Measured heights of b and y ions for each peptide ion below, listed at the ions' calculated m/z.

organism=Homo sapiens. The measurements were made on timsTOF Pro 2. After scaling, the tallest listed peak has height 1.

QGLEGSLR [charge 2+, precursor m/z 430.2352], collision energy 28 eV
[375.235,0.683] [y3]
[428.214,0.503] [b4]
[432.257,0.366] [y4]
[561.299,1.000] [y5]
[674.383,0.459] [y6]
[731.405,0.350] [y7]

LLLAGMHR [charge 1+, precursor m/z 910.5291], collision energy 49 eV
[227.175,0.908] [b2]
[411.297,0.275] [b4]
[443.218,0.588] [y3]
[500.240,0.206] [y4]
[571.277,1.000] [y5]
[599.359,0.557] [b6]
[684.361,0.473] [y6]
[797.445,0.504] [y7]

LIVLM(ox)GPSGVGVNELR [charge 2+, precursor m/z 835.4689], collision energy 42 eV
[326.244,0.659] [b3]
[439.328,0.807] [b4]
[531.289,0.761] [y4]
[586.363,0.500] [b5]
[630.357,0.273] [y5]
[643.385,0.636] [b6]
[687.378,0.750] [y6]
[786.447,0.591] [y7]
[843.468,0.636] [y8]
[884.491,0.727] [b9]
[983.559,0.409] [b10]
[1027.553,0.943] [y10]
[1084.575,1.000] [y11]
[1139.649,0.591] [b12]
[1231.610,0.693] [y12]
[1344.694,0.602] [y13]
[1382.735,0.102] [b14]
[1443.762,0.114] [y14]
[1556.846,0.591] [y15]

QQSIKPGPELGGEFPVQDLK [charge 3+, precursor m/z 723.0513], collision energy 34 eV
[257.124,0.705] [b2]
[260.197,0.438] [y2]
[350.205,0.682] [y6^2+]
[375.224,0.523] [y3]
[423.740,0.523] [y7^2+]
[503.282,0.438] [y4]
[516.772,0.449] [y9^2+]
[545.282,0.307] [y10^2+]
[568.309,0.136] [b11^2+]
[585.336,0.438] [b5]
[601.824,0.460] [y11^2+]
[602.351,0.335] [y5]
[661.341,0.125] [b13^2+]
[666.346,0.335] [y12^2+]
[682.388,0.375] [b6]
[699.404,0.193] [y6]
[714.872,0.261] [y13^2+]
[783.402,0.455] [b15^2+]
[791.909,0.534] [y15^2+]
[846.472,0.432] [y7]
[855.957,0.330] [y16^2+]
[896.965,0.051] [b17^2+]
[912.499,0.398] [y17^2+]
[954.479,0.494] [b18^2+]
[956.015,1.000] [y18^2+]
[965.505,0.290] [b9]
[975.515,0.409] [y8]
[1011.021,0.540] [b19^2+]
[1020.044,0.432] [y19^2+]
[1032.536,0.330] [y9]
[1089.557,0.858] [y10]
[1202.642,0.273] [y11]
[1428.737,0.250] [y13]

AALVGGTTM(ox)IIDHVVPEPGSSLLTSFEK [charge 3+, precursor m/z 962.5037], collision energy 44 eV
[256.166,0.464] [b3]
[355.234,0.934] [b4]
[412.255,0.741] [b5]
[423.224,0.253] [y3]
[469.277,0.446] [b6]
[510.256,0.229] [y4]
[570.325,0.458] [b7]
[583.309,1.000] [y11^2+]
[611.304,0.139] [y5]
[648.834,0.518] [b13^2+]
[696.356,0.765] [y13^2+]
[698.369,0.530] [b14^2+]
[724.388,0.235] [y6]
[745.891,0.295] [y14^2+]
[747.903,0.603] [b15^2+]
[837.472,0.217] [y7]
[924.504,0.422] [y8]
[931.492,0.392] [b10]
[937.988,0.452] [b19^2+]
[1011.536,0.139] [y9]
[1034.552,0.614] [y19^2+]
[1044.576,0.157] [b11]
[1068.557,0.440] [y10]
[1158.593,0.361] [y21^2+]
[1159.603,0.349] [b12]
[1165.610,0.325] [y11]
[1209.117,0.295] [y22^2+]
[1237.628,0.446] [y23^2+]
[1266.139,0.307] [y24^2+]
[1294.652,0.151] [y12]
[1296.662,0.307] [b13]
[1315.673,0.054] [y25^2+]
[1372.215,0.476] [y26^2+]
[1391.705,0.319] [y13]
[1494.798,0.217] [b15]